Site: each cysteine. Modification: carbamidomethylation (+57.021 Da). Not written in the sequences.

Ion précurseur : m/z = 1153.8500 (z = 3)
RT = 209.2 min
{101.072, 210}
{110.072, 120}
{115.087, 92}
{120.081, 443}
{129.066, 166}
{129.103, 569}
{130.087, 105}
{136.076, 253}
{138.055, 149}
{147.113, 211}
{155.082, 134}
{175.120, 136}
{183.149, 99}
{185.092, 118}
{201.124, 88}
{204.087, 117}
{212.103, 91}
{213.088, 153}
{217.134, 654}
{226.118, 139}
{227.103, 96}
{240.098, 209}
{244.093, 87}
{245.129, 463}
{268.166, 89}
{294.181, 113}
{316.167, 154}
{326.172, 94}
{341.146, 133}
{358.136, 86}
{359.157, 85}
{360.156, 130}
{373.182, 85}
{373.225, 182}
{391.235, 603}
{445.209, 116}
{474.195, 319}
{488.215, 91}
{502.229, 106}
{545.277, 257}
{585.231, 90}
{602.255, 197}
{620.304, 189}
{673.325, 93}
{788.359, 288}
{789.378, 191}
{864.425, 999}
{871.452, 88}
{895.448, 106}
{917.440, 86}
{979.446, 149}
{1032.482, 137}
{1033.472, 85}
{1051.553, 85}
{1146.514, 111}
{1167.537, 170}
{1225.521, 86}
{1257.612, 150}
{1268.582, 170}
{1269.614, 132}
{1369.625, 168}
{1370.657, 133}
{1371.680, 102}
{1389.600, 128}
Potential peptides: {"GADPFKGDPFQNDPFAEQQTTSTDPFGGDPFK with an M+1 precursor": "55%", "GADPFKGDPFQNDPFAEQ(+0.98)QTTSTDPFGGDPFK": "20%", "GADPFKGDPFQNDPFAEQQ(+0.98)TTSTDPFGGDPFK": "10%"}
From protein: Epidermal growth factor receptor substrate 15-like 1 (EPS15L1, Q9UBC2); Residues: 633-664
Labelled peaks for the leading candidate:
864.425  y8
217.134  internal-PF-CO
391.235  y3
129.103  y1-H2O
245.129  internal-PF
120.081  immonium F
474.195  internal-NDPF
788.359  b8
545.277  y5-H2O
147.113  y1
101.072  a2
602.255  internal-PFQND
620.304  y6
373.225  y3-H2O
1268.582  y12
1167.537  y11
1369.625  y13
129.066  b2
316.167  internal-PFA
213.088  internal-DP
979.446  y9
1032.482  b10
341.146  b4
360.156  internal-DPF
1389.600  b13
185.092  internal-DP-CO
445.209  internal-PFAE
294.181  y2
1146.514  b21^2
130.087  y1-NH3
673.325  b7
488.215  b5
244.093  b3
358.136  internal-QND

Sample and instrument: The sample originates from Homo sapiens. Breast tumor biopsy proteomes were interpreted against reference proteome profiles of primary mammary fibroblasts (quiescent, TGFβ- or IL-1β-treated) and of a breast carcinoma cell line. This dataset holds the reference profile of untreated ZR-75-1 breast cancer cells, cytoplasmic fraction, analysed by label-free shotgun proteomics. Experimental condition: strain: ZR-75-1; material: cultured breast cancer cells; health: breast carcinoma cell line; method: label-free LC-MS/MS, Q Exactive. Enzyme: trypsin. Fragmented using HCD.